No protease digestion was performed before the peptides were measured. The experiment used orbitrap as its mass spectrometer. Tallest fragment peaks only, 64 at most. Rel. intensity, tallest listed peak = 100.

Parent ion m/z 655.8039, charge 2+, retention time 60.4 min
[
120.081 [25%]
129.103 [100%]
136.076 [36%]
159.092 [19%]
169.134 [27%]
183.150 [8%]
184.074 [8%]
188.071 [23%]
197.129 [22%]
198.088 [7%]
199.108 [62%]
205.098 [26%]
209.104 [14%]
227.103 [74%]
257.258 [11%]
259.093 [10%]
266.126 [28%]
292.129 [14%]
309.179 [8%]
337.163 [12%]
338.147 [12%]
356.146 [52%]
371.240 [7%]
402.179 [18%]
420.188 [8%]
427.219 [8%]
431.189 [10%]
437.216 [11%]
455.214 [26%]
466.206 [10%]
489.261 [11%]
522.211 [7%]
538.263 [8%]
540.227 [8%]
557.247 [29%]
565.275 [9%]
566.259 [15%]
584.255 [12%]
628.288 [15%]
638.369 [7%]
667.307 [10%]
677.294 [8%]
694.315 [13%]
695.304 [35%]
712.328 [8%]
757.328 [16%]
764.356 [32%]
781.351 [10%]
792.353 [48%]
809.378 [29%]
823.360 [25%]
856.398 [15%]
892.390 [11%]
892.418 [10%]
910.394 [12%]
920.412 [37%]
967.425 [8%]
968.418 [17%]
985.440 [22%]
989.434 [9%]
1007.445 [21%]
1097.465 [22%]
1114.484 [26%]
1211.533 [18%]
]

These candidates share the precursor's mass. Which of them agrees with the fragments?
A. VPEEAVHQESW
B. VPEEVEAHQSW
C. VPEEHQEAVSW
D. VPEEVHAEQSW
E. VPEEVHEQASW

It is B, VPEEVEAHQSW. Totals of matched b and y ions: 8 for A, 12 for B, 9 for C, 10 for D and 9 for E.

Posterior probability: 99%
What each peak is:
immonium W 159.09
a2 169.13
b2 197.13
y1 205.10
y2 292.13
int. AHQ 337.16
int. EAH 338.15
int. PEE 356.15
y3-H2O 402.18
y3 420.19
a4 427.22
int. VEAH 437.22
b4 455.21
int. EAHQ 466.21
y4-NH3 540.23
y4 557.25
int. PEEVE 584.26
y5 628.29
y6 757.33
y7 856.40
y8-H2O 967.43
y8-NH3 968.42
y8 985.44
y9-NH3 1097.47
y9 1114.48
y10 1211.53